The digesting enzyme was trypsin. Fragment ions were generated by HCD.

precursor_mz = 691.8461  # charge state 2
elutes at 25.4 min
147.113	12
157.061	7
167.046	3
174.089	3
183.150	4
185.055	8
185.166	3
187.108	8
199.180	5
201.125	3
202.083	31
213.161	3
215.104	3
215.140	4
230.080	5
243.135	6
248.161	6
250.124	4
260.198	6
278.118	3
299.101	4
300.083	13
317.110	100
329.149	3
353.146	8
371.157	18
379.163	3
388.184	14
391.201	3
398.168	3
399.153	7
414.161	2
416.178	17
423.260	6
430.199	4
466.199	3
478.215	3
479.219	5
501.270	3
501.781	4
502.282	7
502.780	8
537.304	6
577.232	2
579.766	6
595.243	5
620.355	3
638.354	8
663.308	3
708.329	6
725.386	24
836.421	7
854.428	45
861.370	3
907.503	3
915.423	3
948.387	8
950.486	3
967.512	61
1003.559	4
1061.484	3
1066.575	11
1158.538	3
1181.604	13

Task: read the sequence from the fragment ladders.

The precursor, m/z 691.8461 with charge state 2+, has neutral mass 1381.678 Da.

The y ladder begins at 19.018 (water plus a proton) and is read from the C-terminus:
y1 147.113: +128.095 = K
y2 260.198: +113.085 = L/I
y3 423.260: +163.062 = Y
y4 537.304: +114.044 = N
y5 638.354: +101.050 = T
y6 725.386: +87.032 = S
y7 854.428: +129.042 = E
y8 967.512: +113.084 = L/I
y9 1066.575: +99.063 = V
y10 1181.604: +115.029 = D
MH+ exceeds the last y ion by 201.08, corresponding to a gap, perhaps N + S

Here is the b series, read from the N-terminus and starting from a proton (1.007):
b2 202.083: +201.076 = a gap, perhaps N + S
b3 317.110: +115.027 = D
b4 416.178: +99.068 = V

What the steps support is {201.076}DVLESTNYLK; they leave the rest open. Leu and Ile weigh the same, so both are written L.

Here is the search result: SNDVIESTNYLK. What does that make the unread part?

The gap of 201.076 is SN, calculated 201.075.
Total: 1381.673 Da calculated, 1381.678 Da from the precursor.

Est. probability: 0.99
Fragment annotation: 147.113 [y1], 260.198 [y2], 423.260 [y3], 537.304 [y4], 638.354 [y5], 725.386 [y6], 854.428 [y7], 967.512 [y8], 1066.575 [y9], 1181.604 [y10], 202.083 [b2], 317.110 [b3], 416.178 [b4], 836.421 [y7-H2O], 950.486 [y8-NH3], 185.055 [b2-NH3], 299.101 [b3-H2O], 300.083 [b3-NH3], 398.168 [b4-H2O], 399.153 [b4-NH3], 174.089 [a2], 388.184 [a4], 185.166 [internal VI-CO], 187.108 [internal DV-CO], 213.161 [internal VI], 215.104 [internal DV], 215.140 [internal IE-CO], 230.080 [internal ND], 243.135 [internal IE], 329.149 [internal NDV], 379.163 [internal TNY], 391.201 [internal NYL]